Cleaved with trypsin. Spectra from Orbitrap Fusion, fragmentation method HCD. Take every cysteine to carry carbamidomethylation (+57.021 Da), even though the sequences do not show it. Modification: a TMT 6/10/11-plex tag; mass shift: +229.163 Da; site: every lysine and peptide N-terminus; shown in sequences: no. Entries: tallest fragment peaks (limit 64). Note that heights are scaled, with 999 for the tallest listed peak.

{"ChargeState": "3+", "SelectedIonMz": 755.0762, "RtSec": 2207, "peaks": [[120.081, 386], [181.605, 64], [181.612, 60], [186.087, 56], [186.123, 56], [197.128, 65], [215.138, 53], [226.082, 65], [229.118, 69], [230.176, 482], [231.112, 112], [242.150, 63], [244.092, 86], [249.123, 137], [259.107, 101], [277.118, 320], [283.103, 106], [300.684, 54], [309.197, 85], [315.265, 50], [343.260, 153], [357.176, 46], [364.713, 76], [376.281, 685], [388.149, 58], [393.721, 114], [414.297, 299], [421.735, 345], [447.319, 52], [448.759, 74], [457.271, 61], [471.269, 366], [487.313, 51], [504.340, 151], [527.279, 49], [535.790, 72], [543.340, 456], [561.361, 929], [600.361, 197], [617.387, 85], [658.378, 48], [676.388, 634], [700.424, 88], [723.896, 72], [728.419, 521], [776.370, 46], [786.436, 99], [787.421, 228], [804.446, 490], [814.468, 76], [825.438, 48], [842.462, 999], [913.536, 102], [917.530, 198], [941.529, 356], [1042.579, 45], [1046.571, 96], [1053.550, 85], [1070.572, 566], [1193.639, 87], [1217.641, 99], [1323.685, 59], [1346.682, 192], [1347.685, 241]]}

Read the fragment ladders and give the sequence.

The precursor appears at m/z 755.0762 with charge 3+; its neutral mass is 2262.207 Da.

y series from the C-terminal end, starting value H2O + H+ (19.018):
y1 376.281: +357.263 = K(+229.16)
y2 504.340: +128.059 = Q
y3 561.361: +57.021 = G
y4 676.388: +115.027 = D
y5 804.446: +128.058 = Q
y6 917.530: +113.084 = L/I
y7 1046.571: +129.041 = E
y8 1193.639: +147.068 = F
Intact peptide (MH+) less the final y ion: 1069.58 = residues not identified by this step

b series from the N-terminal end, starting value H+ (1.007):
b1 343.260: +342.253 = L/I with the terminal +229.16
b2 414.297: +71.037 = A
b3 543.340: +129.043 = E
b4 600.361: +57.021 = G
b5 728.419: +128.058 = Q
b6 842.462: +114.043 = N
b7 941.529: +99.067 = V
b8 1070.572: +129.043 = E
b9 1217.641: +147.069 = F
b10 1346.682: +129.041 = E

The assignment is LAEGQNVEFEIQDGQK, and calculation gives its mass as 2262.190 Da. The mass differences alone cannot distinguish L from I.

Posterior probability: 0.99
Peak labels: y1 at 376.28 | y2 at 504.34 | y3 at 561.36 | y4 at 676.39 | y5 at 804.45 | y6 at 917.53 | y7 at 1046.57 | y8 at 1193.64 | b1 at 343.26 | b2 at 414.30 | b3 at 543.34 | b4 at 600.36 | b5 at 728.42 | b6 at 842.46 | b7 at 941.53 | b8 at 1070.57 | b9 at 1217.64 | b10 at 1346.68 | y2-NH3 at 487.31 | y4-H2O at 658.38 | y5-H2O at 786.44 | y5-NH3 at 787.42 | y5-H2O++ at 393.72 | b6-NH3 at 825.44 | b8-NH3 at 1053.55 | a1 at 315.27 | a5 at 700.42 | a6 at 814.47 | a7 at 913.54 | a8 at 1042.58 | int. GQ at 186.09 | int. VE at 229.12 | int. IQ at 242.15 | int. QD at 244.09 | int. EF-CO at 249.12 | int. EF-H2O at 259.11 | int. EF at 277.12 | int. IQD at 357.18 | imm. F at 120.08 | b10 isotope at 1347.69